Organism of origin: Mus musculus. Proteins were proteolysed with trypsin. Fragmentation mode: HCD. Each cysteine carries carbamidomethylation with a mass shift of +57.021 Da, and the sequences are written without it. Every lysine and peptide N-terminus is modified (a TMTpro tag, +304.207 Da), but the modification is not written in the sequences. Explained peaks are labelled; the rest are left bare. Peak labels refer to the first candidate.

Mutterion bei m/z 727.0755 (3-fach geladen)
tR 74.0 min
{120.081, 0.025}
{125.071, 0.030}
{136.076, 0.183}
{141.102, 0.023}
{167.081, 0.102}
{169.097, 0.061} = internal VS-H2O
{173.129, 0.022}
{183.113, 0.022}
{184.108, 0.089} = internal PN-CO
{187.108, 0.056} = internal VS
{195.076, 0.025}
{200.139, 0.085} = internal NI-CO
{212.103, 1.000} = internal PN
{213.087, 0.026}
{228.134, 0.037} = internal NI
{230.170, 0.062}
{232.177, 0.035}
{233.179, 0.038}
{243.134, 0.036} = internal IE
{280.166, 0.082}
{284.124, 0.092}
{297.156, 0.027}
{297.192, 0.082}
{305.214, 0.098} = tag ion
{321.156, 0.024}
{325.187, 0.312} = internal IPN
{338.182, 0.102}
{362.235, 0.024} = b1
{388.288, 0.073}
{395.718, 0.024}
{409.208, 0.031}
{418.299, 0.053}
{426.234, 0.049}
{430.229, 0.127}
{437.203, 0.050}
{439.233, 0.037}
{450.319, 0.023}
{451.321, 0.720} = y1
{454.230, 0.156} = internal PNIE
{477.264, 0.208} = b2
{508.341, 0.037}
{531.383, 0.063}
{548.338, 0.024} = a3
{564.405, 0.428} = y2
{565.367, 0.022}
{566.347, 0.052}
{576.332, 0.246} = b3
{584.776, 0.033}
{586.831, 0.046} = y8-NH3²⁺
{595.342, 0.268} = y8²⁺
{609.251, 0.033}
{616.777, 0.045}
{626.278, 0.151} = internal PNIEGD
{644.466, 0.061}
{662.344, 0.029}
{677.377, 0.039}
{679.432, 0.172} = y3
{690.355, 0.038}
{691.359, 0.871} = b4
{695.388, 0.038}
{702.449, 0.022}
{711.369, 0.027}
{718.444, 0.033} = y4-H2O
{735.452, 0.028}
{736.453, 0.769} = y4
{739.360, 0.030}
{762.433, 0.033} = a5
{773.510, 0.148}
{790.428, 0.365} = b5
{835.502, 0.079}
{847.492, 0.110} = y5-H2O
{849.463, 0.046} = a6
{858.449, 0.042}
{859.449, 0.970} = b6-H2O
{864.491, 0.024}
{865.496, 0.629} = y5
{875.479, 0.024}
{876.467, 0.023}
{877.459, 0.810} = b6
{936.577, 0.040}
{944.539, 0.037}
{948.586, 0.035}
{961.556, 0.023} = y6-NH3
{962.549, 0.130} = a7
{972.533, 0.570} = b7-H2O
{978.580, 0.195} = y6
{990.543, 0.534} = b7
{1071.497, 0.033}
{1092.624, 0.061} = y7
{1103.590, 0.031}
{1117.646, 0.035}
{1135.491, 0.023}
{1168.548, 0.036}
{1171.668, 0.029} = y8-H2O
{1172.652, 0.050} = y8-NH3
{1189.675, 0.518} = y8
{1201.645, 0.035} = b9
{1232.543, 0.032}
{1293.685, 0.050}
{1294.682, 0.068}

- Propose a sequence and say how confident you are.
  GDVDVSIPNIEGDLK
Chance of being right: 99%